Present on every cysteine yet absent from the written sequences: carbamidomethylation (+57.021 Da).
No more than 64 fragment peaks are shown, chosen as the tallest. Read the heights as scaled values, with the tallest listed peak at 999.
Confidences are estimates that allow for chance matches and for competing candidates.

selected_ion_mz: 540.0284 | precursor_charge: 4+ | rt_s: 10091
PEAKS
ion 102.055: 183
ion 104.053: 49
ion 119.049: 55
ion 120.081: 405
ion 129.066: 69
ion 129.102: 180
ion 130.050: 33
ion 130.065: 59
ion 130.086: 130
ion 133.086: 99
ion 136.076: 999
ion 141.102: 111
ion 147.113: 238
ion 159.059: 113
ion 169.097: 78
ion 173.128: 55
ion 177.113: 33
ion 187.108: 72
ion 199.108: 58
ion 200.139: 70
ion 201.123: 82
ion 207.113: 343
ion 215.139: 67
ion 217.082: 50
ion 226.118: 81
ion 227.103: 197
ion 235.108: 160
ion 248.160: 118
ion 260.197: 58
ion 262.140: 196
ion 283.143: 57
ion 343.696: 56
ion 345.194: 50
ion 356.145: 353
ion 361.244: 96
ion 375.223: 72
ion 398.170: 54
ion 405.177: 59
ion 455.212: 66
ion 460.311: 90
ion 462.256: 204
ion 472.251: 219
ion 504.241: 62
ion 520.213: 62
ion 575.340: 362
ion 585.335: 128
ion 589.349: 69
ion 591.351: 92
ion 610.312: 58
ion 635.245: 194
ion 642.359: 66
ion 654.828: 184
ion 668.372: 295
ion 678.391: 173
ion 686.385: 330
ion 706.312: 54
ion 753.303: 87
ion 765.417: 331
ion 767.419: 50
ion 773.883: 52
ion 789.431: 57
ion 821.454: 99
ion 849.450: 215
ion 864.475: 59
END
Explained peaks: y1 at 147.113; y2 at 262.140; y3 at 375.223; y4 at 462.256; y5 at 575.340; y7 at 789.431; y12^2 at 654.828; b4 at 472.251; b5 at 585.335; b6 at 686.385; b6^2 at 343.696; b7 at 849.450; y1-18 at 129.102; y1-17 at 130.086; b2-17^2 at 120.081; b6-18 at 668.372; a7 at 821.454; internal-AG at 129.066; internal-PA-28 at 141.102; internal-PA at 169.097; internal-IS-28 at 173.128; internal-IS at 201.123; internal-IT at 215.139; internal-TD at 217.082; internal-PAG at 226.118; internal-PAGFM(+15.99)D at 635.245; imm(M) at 104.053; imm(Y) at 136.076
Hits:
#1 VRTDITYPAGFM(+15.99)DVISIDK	firm
Molecular formula: C96H153N23O31S
Theoretical neutral mass: 2156.0824 Da
Precursor mass error: +1.0 ppm
Explained intensity: 59%
Taxon: Homo sapiens
Order not shown by the fragments: V1-D4, P8-M12, D13-V14

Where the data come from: Material from Homo sapiens was analysed. The proteins underwent trypsin digestion. Fragmentation | HCD.